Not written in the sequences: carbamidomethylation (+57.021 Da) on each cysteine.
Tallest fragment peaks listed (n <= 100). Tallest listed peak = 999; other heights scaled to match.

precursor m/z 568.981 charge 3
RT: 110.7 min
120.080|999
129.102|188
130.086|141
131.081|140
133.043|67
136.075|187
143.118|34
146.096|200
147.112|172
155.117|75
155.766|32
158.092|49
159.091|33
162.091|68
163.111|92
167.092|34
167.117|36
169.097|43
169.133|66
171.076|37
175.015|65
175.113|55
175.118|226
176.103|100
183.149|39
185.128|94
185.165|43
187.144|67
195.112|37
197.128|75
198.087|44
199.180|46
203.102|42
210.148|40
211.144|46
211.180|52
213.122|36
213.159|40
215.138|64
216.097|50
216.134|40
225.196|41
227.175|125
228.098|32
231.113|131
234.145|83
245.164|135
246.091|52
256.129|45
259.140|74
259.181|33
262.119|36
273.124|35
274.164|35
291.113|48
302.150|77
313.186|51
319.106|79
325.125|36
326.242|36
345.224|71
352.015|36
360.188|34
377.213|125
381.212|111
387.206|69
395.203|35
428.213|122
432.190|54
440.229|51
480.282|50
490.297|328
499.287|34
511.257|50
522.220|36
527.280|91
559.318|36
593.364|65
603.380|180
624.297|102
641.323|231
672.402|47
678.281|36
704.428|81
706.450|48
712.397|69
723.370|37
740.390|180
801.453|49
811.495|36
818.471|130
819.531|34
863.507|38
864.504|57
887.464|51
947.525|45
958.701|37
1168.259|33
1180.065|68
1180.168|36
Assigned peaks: y1 +R 175.118; y3 +TT 377.213; y4 +L 490.297; y5 +I 603.380; y6 +T 704.428; y7 +N 818.471; b1 +[Delta:H(2)C(2)]-K 155.117; b3 +GT 313.186; b4 +D 428.213; b5 +V 527.280; b6 +N 641.323; b7 +V 740.390; b8 +F 887.464; y1-NH3 158.092; y2-NH3 259.140; y3-NH3 360.188; y8-H2O 947.525; b2-NH3 195.112; b6-NH3 624.297; b7-NH3 723.370; a5 499.287; a7 712.397; int(TI-CO) 187.144; int(TI-H2O) 197.128; int(NT-H2O) 198.087; int(IL-CO) 199.180; int(TT) 203.102; int(TI) 215.138; int(NT) 216.097; int(IL) 227.175; int(FN) 262.119; imm F 120.080
Ranking:
  [Delta:H(2)C(2)]-KGTDVNVFNTILTTR, moderate, 80%
Precursor neutral mass: 1703.921 Da

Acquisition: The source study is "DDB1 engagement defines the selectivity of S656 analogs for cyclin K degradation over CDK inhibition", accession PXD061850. The sample under study is from Homo sapiens. The study characterises S656, a molecular glue degrader that drives CRL4-dependent degradation of cyclin K, found in a phenotypic screen of primary acute myeloid leukemia specimens. Whole-proteome mass spectrometry compared OCI-AML5 cells treated for 5 hours with 8 µM S656 or DMSO vehicle in biological triplicate. Sample details: strain: OCI-AML5; material: cells. Proteolysis was carried out with trypsin. Tandem mass spectra were obtained on Q Exactive HF by means of HCD fragmentation.